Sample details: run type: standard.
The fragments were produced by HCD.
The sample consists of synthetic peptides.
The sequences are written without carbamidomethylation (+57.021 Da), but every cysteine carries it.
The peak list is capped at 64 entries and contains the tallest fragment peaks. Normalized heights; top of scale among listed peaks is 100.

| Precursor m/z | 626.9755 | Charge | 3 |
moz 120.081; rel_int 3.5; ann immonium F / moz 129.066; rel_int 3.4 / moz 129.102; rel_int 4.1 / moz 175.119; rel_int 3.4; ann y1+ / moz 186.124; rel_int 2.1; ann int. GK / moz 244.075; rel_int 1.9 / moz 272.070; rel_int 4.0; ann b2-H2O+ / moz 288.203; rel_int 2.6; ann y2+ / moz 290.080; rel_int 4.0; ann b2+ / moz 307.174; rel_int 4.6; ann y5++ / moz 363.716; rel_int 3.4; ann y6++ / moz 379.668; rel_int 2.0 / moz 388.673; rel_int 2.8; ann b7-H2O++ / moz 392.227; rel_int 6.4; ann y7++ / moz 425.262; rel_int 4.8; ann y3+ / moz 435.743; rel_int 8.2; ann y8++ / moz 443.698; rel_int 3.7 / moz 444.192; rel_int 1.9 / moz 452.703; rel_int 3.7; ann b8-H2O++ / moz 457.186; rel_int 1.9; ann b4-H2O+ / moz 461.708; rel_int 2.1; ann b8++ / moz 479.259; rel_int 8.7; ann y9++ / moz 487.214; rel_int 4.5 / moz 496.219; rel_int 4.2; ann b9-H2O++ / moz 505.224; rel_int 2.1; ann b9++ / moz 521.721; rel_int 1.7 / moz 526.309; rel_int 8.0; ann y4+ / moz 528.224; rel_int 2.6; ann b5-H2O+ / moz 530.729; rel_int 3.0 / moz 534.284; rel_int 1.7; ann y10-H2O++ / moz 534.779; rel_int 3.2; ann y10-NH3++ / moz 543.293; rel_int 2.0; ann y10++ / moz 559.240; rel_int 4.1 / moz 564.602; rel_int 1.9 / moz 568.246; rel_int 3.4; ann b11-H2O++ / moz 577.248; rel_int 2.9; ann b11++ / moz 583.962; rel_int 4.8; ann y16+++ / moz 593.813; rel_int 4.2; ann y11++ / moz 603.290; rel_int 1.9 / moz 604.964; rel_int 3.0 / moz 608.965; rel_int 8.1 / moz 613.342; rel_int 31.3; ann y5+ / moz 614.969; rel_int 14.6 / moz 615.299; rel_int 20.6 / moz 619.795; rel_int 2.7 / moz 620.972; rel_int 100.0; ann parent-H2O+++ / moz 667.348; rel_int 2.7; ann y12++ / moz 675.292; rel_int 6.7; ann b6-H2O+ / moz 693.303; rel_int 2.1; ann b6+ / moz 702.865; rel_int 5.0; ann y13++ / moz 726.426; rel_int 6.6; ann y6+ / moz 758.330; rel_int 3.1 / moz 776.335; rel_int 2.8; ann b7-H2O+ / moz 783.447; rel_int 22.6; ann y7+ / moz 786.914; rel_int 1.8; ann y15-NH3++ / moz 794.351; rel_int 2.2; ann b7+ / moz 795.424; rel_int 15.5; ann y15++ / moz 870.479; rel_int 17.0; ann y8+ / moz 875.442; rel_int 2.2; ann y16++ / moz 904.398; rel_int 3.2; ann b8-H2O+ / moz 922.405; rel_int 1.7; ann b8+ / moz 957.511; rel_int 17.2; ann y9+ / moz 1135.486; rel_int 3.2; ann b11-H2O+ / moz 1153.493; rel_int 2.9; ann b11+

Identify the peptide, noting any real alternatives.
  ECGKAFTQSSGLSTHLR, 0.99